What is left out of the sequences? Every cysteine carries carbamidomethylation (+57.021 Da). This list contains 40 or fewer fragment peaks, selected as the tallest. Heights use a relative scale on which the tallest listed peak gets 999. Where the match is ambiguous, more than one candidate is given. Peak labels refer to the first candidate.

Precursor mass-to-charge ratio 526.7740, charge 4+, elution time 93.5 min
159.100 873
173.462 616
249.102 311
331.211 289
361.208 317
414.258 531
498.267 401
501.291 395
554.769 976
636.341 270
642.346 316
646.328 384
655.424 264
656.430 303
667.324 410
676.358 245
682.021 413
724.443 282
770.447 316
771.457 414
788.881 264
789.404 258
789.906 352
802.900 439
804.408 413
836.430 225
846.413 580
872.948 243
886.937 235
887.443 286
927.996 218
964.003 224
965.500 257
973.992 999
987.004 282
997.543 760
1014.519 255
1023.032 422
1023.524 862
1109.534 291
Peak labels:
973.992: c17++
554.769: z10++
159.100: z1
997.543: c8
846.413: c14++
414.258: z4
802.900: c13++
804.408: z14++
498.267: c4
501.291: z5
361.208: c3
1109.534: z10+H
872.948: z15++
ID: EITHLLCIEPM(ox)PHSAIAR
Est. probability: 90%
Modified residues: oxidation on M11
Calculated mass: 2103.0605 Da
Share of listed intensity explained: 45%
Cleavages seen: 6 of 17
From protein: E3 ubiquitin-protein ligase UBR1 (Ubr1, O70481)

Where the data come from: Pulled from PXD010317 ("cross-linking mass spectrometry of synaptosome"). The sample material stems from Mus musculus. Proteolysis: trypsin. Instrument and fragmentation method: LTQ Orbitrap Elite, ETD.